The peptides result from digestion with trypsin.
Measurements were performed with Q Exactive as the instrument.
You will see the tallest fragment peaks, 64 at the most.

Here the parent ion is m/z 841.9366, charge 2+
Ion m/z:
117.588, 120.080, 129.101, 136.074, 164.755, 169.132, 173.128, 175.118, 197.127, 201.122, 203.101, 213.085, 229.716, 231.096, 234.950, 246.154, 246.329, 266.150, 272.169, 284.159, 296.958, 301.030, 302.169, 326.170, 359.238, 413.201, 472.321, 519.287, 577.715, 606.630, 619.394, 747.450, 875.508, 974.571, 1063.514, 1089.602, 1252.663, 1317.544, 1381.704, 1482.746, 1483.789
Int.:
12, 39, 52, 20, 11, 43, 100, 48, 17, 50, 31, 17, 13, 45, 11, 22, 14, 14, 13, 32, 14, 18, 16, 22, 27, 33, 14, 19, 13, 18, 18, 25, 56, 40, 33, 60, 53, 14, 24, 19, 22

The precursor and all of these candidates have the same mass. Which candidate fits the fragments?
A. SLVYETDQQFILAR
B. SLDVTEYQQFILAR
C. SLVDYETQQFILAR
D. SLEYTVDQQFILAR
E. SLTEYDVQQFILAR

Select E (SLTEYDVQQFILAR). The counts of b and y ions that match are 9 for A, 9 for B, 9 for C, 10 for D and 14 for E.

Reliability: 99%
Peak annotations:
Imm-F	120.080
Imm-Y	136.074
a2	173.128
y1	175.118
b2	201.122
internal-TE-CO	203.101
internal-TE-H2O	213.085
internal-TE	231.096
y2	246.154
b3-H2O	284.159
b3	302.169
y3	359.238
b4-H2O	413.201
y4	472.321
y5	619.394
y6	747.450
y7	875.508
y8	974.571
y9	1089.602
y10	1252.663
y11	1381.704
y12	1482.746